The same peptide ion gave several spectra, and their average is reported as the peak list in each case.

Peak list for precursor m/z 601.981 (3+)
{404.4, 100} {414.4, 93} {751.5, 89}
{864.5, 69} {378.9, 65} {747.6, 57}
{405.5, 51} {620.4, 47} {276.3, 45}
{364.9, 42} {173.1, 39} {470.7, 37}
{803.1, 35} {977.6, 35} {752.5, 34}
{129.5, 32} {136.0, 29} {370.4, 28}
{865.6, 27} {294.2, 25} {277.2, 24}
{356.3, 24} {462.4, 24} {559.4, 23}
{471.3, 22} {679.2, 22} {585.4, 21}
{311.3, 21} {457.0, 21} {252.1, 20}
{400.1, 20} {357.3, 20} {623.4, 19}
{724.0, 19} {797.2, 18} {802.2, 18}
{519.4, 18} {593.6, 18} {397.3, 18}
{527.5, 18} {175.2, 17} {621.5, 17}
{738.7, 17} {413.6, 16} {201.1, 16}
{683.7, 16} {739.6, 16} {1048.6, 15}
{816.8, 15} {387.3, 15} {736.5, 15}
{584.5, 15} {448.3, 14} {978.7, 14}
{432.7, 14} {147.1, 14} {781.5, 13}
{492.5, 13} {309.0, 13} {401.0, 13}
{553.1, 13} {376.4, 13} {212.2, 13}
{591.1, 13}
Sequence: NPVHNGHALLMTDTRK
Confidence in the match: 99%
Modified residues: none
Formula: C76H126N26O23S
Monoisotopic mass: 1802.9210 Da
Matched intensity: 52%
Peaks accounted for: y3 = 404.4; b8 2+ = 414.4; y6 = 751.5; y7 = 864.5; b7 2+ = 378.9; y13 2+ = 747.6; y5 = 620.4; b9 2+ = 470.7; y8 = 977.6; y6 M+1 = 752.5; y7 M+1 = 865.6; b3-NH3 = 294.2; y12 2+ = 679.2; b3 = 311.3; y14 2+ = 797.2; y4 = 519.4; y10 2+ = 593.6; b10 2+ = 527.5; y5 M+1 = 621.5; y9 = 1048.6; y3-NH3 = 387.3; b4 = 448.3; y8 M+1 = 978.7; y1 = 147.1; y6 2+ = 376.4; b2 = 212.2

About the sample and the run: The analysed material came from Zea mays. Frag. method: HCD. Low-resolution MS/MS; allow 0.5 m/z on fragment masses.